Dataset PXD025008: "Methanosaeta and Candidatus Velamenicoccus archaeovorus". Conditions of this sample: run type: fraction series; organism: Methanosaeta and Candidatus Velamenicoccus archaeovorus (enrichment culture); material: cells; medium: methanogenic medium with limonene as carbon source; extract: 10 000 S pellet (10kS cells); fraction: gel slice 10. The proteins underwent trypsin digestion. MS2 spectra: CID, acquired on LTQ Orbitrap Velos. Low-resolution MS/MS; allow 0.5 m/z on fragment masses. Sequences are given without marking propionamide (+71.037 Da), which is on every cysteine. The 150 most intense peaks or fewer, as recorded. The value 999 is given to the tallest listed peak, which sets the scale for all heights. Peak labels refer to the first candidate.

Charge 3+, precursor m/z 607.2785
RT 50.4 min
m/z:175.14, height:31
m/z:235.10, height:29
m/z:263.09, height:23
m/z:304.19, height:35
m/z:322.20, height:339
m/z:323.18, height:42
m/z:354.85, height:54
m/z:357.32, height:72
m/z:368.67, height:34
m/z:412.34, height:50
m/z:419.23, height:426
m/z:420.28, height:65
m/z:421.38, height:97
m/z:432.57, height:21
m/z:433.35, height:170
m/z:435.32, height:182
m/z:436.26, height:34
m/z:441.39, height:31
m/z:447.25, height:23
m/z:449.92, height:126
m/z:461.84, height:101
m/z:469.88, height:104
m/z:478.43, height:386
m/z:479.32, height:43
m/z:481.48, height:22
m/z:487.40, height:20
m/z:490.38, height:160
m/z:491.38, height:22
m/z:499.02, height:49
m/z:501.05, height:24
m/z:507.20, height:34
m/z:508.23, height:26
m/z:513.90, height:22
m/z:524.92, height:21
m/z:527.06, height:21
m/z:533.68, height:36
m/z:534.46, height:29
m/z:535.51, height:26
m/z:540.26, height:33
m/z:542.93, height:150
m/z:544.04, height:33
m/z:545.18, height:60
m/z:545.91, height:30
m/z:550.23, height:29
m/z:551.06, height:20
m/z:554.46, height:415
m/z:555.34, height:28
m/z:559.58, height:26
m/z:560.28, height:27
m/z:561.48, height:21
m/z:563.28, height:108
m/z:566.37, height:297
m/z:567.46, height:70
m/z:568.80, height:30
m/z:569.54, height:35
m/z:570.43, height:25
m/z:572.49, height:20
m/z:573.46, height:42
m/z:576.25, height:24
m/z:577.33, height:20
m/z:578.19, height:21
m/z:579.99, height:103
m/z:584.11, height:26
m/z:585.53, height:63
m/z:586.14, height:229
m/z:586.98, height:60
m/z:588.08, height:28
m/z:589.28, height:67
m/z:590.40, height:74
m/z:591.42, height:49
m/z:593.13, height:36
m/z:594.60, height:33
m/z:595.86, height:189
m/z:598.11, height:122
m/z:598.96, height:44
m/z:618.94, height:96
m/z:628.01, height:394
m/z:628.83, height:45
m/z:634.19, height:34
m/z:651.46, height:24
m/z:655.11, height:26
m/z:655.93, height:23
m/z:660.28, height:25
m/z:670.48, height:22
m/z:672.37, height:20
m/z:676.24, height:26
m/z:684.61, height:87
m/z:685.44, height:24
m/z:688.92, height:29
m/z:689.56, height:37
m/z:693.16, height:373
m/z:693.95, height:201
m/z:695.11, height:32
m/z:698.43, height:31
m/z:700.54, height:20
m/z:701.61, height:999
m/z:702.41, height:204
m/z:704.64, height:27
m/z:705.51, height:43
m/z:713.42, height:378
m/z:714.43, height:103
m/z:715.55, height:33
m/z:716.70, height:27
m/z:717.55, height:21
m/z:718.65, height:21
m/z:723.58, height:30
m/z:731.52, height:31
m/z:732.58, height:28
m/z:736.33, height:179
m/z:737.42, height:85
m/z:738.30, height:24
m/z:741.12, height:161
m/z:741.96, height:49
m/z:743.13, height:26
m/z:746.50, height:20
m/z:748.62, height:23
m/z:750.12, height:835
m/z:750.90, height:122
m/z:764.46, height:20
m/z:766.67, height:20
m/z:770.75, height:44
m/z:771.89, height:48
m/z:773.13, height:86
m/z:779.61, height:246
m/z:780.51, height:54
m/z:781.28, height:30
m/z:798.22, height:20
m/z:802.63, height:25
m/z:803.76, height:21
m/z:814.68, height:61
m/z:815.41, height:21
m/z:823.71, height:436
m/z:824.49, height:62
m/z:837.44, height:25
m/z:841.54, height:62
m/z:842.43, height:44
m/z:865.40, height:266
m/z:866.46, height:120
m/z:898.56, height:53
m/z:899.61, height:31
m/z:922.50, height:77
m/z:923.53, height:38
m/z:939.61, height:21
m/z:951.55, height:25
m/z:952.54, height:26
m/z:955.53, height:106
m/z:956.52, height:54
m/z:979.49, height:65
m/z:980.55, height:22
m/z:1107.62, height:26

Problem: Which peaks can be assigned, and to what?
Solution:
* 175.14 = y1
* 235.10 = a2
* 263.09 = b2
* 322.20 = y2
* 419.23 = b3
* 420.28 = b3 isotope
* 421.38 = y6++
* 433.35 = b7++
* 435.32 = y3
* 436.26 = y3 isotope
* 449.92 = y7++
* 461.84 = b8++
* 478.43 = y8++
* 490.38 = b9++
* 542.93 = y9++
* 554.46 = b10++
* 566.37 = y4
* 567.46 = y4 isotope
* 618.94 = b11-H2O++
* 628.01 = b11++
* 693.16 = b12++
* 701.61 = y12++
* 713.42 = y5
* 714.43 = y5 isotope
* 736.33 = b6
* 737.42 = b6 isotope
* 750.12 = b13++
* 779.61 = y13++
* 823.71 = b14++
* 865.40 = b7
* 866.46 = b7 isotope
* 922.50 = b8
* 923.53 = b8 isotope
* 955.53 = y8
* 956.52 = y8 isotope
* 979.49 = b9
* 980.55 = b9 isotope

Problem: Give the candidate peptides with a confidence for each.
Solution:
1. DFRPGYEGGQM(+15.99)MLFR, probability 0.99

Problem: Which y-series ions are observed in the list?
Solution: y1, y2, y3, y4, y5, y6, y7, y8, y9, y12 and y13.

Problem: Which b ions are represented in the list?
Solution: b2, b3, b6, b7, b8, b9, b10, b11, b12, b13 and b14.

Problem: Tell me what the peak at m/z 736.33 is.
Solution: At m/z 736.33: b6, corresponding to the first 6 residues (DFRPGY), charge 1+.